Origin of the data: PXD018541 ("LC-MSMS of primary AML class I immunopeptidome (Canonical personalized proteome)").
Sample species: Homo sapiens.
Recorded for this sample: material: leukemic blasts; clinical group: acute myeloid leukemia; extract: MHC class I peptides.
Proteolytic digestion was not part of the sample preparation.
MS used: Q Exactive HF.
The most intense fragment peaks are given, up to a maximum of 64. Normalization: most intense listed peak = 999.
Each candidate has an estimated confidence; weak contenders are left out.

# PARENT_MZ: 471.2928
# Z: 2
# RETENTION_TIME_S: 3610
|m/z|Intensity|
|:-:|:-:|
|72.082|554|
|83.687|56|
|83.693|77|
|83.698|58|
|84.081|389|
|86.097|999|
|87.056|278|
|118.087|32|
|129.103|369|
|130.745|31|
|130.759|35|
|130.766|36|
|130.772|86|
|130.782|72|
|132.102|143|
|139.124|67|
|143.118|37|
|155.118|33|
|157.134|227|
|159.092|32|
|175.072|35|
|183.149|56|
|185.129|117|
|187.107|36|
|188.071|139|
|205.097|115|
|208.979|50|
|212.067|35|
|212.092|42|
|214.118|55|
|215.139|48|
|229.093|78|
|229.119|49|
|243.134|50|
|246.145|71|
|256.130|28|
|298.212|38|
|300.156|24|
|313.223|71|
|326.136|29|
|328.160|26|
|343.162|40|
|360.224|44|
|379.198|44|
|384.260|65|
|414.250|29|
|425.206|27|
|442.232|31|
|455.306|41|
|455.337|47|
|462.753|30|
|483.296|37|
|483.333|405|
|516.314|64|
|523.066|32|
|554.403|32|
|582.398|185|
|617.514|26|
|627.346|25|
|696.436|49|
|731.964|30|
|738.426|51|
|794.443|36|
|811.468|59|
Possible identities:
* KLAAVVNNL [confident]
Modified residues: none
Molecular formula: C42H76N12O12
Calculated monoisotopic mass: 940.5706 Da
Precursor error: +0.5 ppm
Explained intensity: 63%
Bond coverage: 6 of 8
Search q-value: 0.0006
Neutral mass: 940.571 Da
Peak labels: 132.10 (y1), 246.15 (y2), 313.22 (b3), 384.26 (b4), 483.33 (b5), 582.40 (b6), 696.44 (b7), 229.12 (y2-NH3), 343.16 (y3-NH3), 442.23 (y4-NH3), 455.34 (a5), 554.40 (a6), 157.13 (int(LA-CO)), 185.13 (int(LA)), 214.12 (int(VN)), 229.09 (int(NN)), 328.16 (int(VNN)), 72.08 (immonium V), 84.08 (immonium K-NH3), 86.10 (immonium L/I), 87.06 (immonium N)